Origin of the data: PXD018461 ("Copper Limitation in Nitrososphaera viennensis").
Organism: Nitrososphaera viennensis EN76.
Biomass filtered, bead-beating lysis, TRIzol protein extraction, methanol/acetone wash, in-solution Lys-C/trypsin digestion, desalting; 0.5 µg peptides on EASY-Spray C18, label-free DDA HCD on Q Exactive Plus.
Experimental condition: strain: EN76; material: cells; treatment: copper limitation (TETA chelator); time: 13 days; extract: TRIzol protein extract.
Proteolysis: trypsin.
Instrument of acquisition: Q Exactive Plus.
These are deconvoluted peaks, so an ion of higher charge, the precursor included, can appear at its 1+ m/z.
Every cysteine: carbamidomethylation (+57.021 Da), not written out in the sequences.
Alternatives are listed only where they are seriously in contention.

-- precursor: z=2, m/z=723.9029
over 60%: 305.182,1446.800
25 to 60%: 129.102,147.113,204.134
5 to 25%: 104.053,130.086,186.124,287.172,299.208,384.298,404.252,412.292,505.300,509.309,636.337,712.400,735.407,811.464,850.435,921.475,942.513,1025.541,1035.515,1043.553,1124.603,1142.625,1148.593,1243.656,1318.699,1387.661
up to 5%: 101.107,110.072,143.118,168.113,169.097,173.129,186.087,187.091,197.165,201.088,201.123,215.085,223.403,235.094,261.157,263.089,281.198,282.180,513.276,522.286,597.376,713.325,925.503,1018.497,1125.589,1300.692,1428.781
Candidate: KGLLNADVMTVTGK - high
PTMs: none
Calculated mass: 1445.7912 Da
Bond coverage: 13 of 13
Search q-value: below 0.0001
Source protein: Dihydroxy-acid dehydratase (ilvD, A0A060HN71)
Organism: Nitrososphaera viennensis
Precursor neutral mass: 1445.791 Da
Fragment annotation:
1446.80  precursor
305.18  y3
129.10  y1-H2O
204.13  y2
147.11  y1
1035.52  y10
1043.55  b10
412.29  b4
186.12  b2
1318.70  y13
1142.63  b11
942.51  b9
1025.54  b10-H2O
850.44  y8
505.30  y5
712.40  b7
921.48  y9
404.25  y4
130.09  y1-NH3
811.46  b8
384.30  a4
104.05  immonium M
1148.59  y11
735.41  y7
299.21  b3
509.31  b5-NH3
1124.60  b11-H2O
636.34  y6
287.17  y3-H2O
1125.59  b11-NH3
101.11  a1
201.12  internal-TV
597.38  b6
281.20  b3-H2O
168.11  b2-H2O
513.28  b10-H2O++
1300.69  b13
522.29  b10++
186.09  internal-NA
282.18  b3-NH3
1018.50  y10-NH3
169.10  b2-NH3
173.13  internal-TV-CO